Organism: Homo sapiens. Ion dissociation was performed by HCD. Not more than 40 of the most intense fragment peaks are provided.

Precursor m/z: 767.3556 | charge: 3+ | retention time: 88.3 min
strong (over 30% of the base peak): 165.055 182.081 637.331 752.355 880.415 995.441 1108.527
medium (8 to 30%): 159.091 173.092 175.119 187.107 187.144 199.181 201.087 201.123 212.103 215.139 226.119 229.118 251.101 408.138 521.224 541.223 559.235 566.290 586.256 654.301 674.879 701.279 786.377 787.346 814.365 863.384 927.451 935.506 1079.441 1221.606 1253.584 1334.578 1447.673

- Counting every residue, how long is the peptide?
  Residues: 20.

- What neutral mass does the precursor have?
  Mass (neutral) 2299.045 Da, computed as (m/z − 1.00728) × 3.

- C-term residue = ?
  Tyrosine, written Y.

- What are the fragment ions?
  y1 +Y	182.081
y4 +RDL	566.290
y5 +A	637.331
y6 +D	752.355
y7 +Q	880.415
y8 +D	995.441
y9 +I	1108.527
y10 +L	1221.606
b2 +AE	201.087
b6	559.235
b8 +ID	787.346
b10 +YE	1079.441
y7-NH3	863.384
b6-H2O	541.223
a2	173.092
int. SV	187.107
int. ID-CO	201.123
int. ID	229.118
int. DYE	408.138
int. IDYE	521.224

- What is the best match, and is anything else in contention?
  1. AEDGSVIDYELIDQDARDLY [0.99]

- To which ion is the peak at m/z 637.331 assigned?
  The signal at m/z 637.331 corresponds to y5, namely the last 5 residues (ARDLY), charge 1+.

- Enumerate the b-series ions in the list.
  b2, b6, b8 and b10.

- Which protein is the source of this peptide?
  Annexin A2 (ANXA2, P07355), residues 180 to 199.

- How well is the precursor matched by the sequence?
  Error -1.8 ppm vs. calculated m/z 767.3570.